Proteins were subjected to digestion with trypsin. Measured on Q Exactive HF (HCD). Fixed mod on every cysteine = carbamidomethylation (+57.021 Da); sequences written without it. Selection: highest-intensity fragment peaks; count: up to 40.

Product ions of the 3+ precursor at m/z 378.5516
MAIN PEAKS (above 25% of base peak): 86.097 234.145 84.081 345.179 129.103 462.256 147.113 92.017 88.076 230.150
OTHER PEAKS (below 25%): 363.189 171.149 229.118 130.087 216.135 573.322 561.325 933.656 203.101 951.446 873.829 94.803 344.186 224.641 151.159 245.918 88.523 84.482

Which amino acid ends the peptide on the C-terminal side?
That is lysine (K).

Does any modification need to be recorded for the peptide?
No, none to report.

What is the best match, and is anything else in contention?
TKTEIVVESK, probability 99%

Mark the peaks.
84.081: immonium K-NH3, 86.097: immonium L/I, 129.103: y1-H2O, 130.087: y1-NH3, 147.113: y1, 216.135: y2-H2O, 229.118: internal-VE, 230.150: b2, 234.145: y2, 345.179: y3-H2O, 363.189: y3, 462.256: y4, 561.325: y5, 573.322: b5

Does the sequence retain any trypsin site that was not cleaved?
It contains 1, located after K2.

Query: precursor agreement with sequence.
Calculated m/z 378.5519 implies an error of -0.9 ppm.